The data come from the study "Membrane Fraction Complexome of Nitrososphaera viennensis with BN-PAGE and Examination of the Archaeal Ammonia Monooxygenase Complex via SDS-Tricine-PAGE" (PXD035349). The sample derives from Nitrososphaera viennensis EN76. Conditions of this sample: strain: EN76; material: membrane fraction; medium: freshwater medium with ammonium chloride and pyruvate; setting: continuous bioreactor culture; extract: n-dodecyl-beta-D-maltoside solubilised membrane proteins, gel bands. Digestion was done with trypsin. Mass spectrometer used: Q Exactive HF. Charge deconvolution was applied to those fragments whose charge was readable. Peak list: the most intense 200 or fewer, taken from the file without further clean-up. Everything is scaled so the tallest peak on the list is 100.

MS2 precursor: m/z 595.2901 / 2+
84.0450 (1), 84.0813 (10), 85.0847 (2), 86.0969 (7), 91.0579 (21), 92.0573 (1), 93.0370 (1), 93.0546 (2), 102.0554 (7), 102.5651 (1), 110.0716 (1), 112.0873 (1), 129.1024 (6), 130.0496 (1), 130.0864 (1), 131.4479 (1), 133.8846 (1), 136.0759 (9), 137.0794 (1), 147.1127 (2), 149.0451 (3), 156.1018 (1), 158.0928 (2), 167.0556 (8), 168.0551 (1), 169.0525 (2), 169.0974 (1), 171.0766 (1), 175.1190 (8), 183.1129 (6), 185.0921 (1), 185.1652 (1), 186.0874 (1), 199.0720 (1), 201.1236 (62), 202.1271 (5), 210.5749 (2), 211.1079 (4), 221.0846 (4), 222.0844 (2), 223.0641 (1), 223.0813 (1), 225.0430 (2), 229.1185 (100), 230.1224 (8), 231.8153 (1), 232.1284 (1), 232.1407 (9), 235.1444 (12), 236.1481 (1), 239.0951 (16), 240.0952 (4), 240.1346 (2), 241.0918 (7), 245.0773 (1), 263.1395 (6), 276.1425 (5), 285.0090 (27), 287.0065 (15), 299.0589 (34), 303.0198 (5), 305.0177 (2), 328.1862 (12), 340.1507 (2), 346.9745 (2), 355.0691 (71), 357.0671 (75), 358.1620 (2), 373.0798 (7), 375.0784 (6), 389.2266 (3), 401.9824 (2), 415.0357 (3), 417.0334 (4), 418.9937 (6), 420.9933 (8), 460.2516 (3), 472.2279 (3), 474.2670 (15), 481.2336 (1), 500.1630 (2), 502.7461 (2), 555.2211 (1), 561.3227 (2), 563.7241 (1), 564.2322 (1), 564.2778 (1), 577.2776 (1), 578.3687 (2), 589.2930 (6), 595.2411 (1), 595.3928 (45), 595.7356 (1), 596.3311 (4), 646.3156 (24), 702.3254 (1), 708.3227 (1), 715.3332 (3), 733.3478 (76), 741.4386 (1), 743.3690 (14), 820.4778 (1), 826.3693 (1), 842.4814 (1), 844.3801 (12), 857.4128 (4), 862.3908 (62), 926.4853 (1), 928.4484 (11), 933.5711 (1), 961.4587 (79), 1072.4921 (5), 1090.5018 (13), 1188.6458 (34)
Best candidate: VEVESGDEIGR (99%)
Formula: C48H80N14O21
Calculated monoisotopic mass: 1188.5622 Da
Precursor error: +2.9 ppm
Share of listed intensity explained: 48%
Protein: histidine kinase (NVIE_026350, A0A060HK76)
Organism: Nitrososphaera viennensis
Annotation:
mz,ion
175.1190,y1 +R
232.1407,y2 +G
474.2670,y4 +EI
589.2930,y5 +D
646.3156,y6 +G
733.3478,y7 +S
862.3908,y8 +E
961.4587,y9 +V
481.2336,y9^2
1090.5018,y10 +E
229.1185,b2 +VE
328.1862,b3 +V
158.0928,y1-NH3
715.3332,y7-H2O
844.3801,y8-H2O
472.2279,y9-H2O^2
1072.4921,y10-H2O
211.1079,b2-H2O
201.1236,a2
245.0773,DE internal
340.1507,EVE-H2O internal
358.1620,EVE internal
84.0450,immonium E-H2O
86.0969,immonium L/I
102.0554,immonium E
112.0873,immonium R-NH3
202.1271,a2 isotope
230.1224,b2 isotope